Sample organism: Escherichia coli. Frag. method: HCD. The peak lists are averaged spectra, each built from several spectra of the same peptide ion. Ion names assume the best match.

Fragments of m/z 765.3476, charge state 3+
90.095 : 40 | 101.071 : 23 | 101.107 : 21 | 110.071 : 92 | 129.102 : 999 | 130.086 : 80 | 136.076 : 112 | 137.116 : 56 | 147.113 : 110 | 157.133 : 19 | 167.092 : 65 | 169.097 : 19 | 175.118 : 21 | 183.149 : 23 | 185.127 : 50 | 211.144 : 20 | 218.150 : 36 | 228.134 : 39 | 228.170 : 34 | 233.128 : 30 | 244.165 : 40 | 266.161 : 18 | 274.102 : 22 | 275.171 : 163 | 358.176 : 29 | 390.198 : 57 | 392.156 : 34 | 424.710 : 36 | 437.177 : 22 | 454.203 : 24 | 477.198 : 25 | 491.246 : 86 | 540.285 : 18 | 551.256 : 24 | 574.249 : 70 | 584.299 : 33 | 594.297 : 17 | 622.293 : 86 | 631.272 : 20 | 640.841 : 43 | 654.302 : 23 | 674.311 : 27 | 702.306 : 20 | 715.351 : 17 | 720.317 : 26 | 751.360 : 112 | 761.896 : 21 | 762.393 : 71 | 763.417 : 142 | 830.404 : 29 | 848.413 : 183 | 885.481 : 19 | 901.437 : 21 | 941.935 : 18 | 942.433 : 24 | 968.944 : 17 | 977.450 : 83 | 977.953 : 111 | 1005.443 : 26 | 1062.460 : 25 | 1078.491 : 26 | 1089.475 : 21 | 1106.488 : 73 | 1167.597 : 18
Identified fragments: 147.113 -> y1 +K; 218.150 -> y2 +A; 275.171 -> y3 +G; 390.198 -> y4 +D; 491.246 -> y5 +T; 654.302 -> y6 +Y; 751.360 -> y7 +P; 848.413 -> y8 +P; 424.710 -> y8²⁺; 129.102 -> y1-H2O; 130.086 -> y1-NH3; 830.404 -> y8-H2O; 1089.475 -> y20-NH3²⁺; 274.102 -> int TDG; 358.176 -> int PPY; 477.198 -> int PYTD; 574.249 -> int PPYTD; 631.272 -> int PPYTDG; 101.071 -> imm. Q; 101.107 -> imm. K; 136.076 -> imm. Y
Top hit: VK[Dioxidation]AQGDM[Dioxidation]PAYGYTPPYTDGAK (prob. 90%)
PTMs: dioxidation on K2 and dioxidation on M7
Elemental formula: C100H148N24O36S
Calculated mass: 2293.0209 Da
Backbone bonds with an ion: 8 of 20